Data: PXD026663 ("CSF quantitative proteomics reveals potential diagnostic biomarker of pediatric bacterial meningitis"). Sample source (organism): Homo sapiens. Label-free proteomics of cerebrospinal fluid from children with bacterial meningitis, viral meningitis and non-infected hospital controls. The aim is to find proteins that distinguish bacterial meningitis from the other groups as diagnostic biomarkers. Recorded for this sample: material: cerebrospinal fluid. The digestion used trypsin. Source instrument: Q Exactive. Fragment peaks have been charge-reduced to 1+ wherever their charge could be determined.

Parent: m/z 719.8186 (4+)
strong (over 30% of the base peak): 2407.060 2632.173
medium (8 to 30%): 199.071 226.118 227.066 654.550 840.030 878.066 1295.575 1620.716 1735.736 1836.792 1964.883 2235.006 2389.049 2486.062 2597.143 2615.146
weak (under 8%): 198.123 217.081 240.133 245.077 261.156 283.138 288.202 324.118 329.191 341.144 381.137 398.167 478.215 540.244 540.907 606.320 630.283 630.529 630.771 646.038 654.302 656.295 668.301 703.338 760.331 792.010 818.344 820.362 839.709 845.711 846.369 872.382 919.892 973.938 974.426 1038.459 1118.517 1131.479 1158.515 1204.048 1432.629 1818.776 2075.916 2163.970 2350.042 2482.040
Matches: no confident match